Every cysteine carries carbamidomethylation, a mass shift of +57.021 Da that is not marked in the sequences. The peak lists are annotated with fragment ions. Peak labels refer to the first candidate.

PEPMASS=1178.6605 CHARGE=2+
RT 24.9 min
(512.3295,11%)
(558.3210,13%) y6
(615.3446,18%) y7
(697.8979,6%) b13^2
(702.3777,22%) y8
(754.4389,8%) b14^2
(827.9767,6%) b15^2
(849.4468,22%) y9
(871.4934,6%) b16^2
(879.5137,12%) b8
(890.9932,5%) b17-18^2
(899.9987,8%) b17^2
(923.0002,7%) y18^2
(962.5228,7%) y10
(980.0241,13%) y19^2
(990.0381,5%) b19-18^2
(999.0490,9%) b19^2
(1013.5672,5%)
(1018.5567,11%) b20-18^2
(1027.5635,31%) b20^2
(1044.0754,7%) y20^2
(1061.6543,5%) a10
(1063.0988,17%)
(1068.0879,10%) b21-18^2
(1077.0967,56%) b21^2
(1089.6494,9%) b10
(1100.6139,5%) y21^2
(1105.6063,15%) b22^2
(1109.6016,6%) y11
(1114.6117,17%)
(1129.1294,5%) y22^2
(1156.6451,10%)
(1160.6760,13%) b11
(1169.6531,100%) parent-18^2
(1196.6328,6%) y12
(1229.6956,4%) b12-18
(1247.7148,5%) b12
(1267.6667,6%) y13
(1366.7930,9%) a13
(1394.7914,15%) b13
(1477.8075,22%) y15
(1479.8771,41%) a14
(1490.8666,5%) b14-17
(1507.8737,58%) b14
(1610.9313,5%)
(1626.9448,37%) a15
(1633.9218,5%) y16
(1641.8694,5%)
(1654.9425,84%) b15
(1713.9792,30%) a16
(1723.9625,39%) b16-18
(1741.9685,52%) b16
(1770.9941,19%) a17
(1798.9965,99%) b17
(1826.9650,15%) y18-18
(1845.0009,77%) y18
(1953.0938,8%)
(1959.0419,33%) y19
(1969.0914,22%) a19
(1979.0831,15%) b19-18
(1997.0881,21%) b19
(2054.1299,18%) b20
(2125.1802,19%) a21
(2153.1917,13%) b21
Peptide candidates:
1) VGLKNPNRPIASFIFSGPTGVGK (0.99)
Theoretical neutral mass: 2355.3063 Da
Mass error: +0.1 ppm
Backbone bonds with an ion: 19 of 22
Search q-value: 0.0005

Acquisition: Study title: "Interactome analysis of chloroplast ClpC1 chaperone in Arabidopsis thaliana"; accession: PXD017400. Sample organism: Arabidopsis thaliana. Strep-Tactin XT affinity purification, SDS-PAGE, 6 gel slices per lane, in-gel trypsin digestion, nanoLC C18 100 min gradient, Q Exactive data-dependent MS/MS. Sample details: material: rosette leaf, StrepTactin affinity eluate. Proteins were digested with trypsin. Acquisition instrument: Q Exactive.